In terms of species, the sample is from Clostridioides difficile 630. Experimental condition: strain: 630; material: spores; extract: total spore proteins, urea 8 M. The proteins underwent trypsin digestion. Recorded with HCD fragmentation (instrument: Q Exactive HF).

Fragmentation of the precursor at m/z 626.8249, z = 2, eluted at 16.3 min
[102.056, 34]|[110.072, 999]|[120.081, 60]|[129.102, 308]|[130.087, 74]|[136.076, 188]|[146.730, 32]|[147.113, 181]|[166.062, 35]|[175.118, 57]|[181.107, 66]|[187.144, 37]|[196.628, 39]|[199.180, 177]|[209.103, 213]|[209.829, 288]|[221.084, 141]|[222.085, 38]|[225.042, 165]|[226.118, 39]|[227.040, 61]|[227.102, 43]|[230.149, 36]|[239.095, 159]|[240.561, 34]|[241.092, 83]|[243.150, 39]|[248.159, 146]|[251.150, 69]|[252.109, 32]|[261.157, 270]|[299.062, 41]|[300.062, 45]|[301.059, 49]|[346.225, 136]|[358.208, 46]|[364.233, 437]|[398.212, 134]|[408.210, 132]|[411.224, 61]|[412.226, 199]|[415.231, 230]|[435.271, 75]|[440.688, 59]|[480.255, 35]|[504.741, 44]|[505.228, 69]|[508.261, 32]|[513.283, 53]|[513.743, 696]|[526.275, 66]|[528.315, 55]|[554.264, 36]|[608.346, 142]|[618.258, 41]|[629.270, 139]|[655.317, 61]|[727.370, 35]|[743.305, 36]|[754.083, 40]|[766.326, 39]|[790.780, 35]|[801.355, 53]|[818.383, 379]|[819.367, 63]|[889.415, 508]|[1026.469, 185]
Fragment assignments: [(147.11, "y1 +K"), (261.16, "y2 +N"), (398.21, "y3 +H"), (526.28, "y4 +Q"), (655.32, "y5 +E"), (818.38, "y6 +Y"), (889.42, "y7 +A"), (1026.47, "y8 +H"), (513.74, "y8 2+"), (364.23, "b3 +LLH"), (435.27, "b4 +A"), (727.37, "b6 +YE"), (129.10, "y1-H2O"), (130.09, "y1-NH3"), (508.26, "y4-H2O"), (801.36, "y6-NH3"), (504.74, "y8-H2O 2+"), (505.23, "y8-NH3 2+"), (346.23, "b3-H2O"), (199.18, "a2"), (181.11, "int. HA-CO"), (209.10, "int. HA"), (251.15, "int. LH"), (252.11, "int. HN"), (102.06, "Imm-E"), (110.07, "Imm-H"), (136.08, "Imm-Y")]
Peptide: LLHAYEQHNK, 99%
Chemical formula: C56H85N17O16; Matched intensity: 64%; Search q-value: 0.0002; Order not fixed by the main ion series: none